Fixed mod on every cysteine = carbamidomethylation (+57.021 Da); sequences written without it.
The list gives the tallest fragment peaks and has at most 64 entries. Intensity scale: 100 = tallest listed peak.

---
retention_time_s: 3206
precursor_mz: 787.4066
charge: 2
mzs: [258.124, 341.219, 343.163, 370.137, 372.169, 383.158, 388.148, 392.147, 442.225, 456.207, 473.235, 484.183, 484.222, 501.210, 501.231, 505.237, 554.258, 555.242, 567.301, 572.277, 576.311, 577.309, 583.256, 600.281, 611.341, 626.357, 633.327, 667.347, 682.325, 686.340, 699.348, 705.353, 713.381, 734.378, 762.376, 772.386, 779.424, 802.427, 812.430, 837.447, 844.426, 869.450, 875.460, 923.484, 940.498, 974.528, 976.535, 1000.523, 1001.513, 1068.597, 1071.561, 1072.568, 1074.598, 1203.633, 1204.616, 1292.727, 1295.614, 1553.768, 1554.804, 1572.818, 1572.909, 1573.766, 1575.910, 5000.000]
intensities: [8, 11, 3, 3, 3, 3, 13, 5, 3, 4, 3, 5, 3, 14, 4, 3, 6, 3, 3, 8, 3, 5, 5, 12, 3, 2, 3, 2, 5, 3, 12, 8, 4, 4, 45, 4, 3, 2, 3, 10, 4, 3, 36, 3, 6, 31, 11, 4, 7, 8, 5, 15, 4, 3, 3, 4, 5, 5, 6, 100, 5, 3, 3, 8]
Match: AWNEVVLGESSAGVR (near certain)
Formula: C68H108N20O23 | Calculated mass: 1572.7896 Da | Error: +5.7 ppm | Share of listed intensity explained: 37% | Cleavages seen: 8 of 14 | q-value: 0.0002 | Observed mass: 1572.799 Da
Identified fragments: y6 (576.31) | y7 (705.35) | y8 (762.38) | y9 (875.46) | y10 (974.53) | b2 (258.12) | b3 (372.17) | b4 (501.21) | b5 (600.28) | b6 (699.35) | b7 (812.43) | b8 (869.45) | b4-NH3 (484.18) | b5-NH3 (583.26) | b6-NH3 (682.33) | internal NEV (343.16)

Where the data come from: The sample was sourced from Adineta vaga. Sample conditions: material: whole animal soluble protein extract. The enzyme used for digestion was trypsin. The spectra were recorded on timsTOF Pro.